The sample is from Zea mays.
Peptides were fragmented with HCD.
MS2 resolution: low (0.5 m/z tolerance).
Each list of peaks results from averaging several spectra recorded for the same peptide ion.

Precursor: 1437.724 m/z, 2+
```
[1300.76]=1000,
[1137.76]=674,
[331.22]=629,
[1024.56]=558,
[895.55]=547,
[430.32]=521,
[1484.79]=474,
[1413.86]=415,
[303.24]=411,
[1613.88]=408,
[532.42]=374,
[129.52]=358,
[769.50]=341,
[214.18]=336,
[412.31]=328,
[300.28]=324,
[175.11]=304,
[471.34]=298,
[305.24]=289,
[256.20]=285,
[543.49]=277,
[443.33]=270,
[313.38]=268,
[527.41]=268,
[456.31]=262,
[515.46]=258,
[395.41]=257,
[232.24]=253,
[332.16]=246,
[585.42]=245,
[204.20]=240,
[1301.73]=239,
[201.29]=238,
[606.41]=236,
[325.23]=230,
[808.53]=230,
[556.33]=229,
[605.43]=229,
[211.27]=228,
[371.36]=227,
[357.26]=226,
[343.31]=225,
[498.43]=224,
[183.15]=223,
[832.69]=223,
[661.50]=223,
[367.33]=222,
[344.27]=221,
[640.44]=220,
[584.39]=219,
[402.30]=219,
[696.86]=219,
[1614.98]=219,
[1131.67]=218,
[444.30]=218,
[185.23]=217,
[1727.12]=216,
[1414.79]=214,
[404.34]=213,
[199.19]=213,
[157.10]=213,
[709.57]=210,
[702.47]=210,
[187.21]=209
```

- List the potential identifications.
  SSGVVINSFQELEALYIESFEQVTGK (99%)

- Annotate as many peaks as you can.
  157.10 b2-H2O | 175.11 b2 | 187.21 y2-NH3 | 204.20 y2 or a3 | 214.18 b3-H2O | 232.24 b3 | 303.24 a4 | 305.24 y3 | 313.38 b4-H2O | 331.22 b4 | 402.30 a5 | 404.34 y4 | 412.31 b5-H2O | 430.32 b5 | 515.46 a6 or y5-NH3 | 532.42 y5 | 543.49 b6 | 640.44 b7-NH3 | 661.50 y6 | 808.53 y7 | 895.55 y8 | 1024.56 y9 | 1131.67 b11-NH3 | 1137.76 y10 | 1300.76 y11 | 1301.73 y11 isotope | 1413.86 y12 | 1414.79 y12 isotope | 1484.79 y13 | 1613.88 y14 | 1614.98 y14 isotope

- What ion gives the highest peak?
  The peak at m/z 1300.76 belongs to y11, i.e. the last 11 residues (YIESFEQVTGK), charge 1+.

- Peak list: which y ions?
  y3, y4, y5, y6, y7, y8, y9, y10, y11, y12, y13 and y14.

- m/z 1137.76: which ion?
  The peak at m/z 1137.76 comes from y10, that is, the last 10 residues (IESFEQVTGK), charge 1+.

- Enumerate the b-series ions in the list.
  b2, b3, b4, b5 and b6.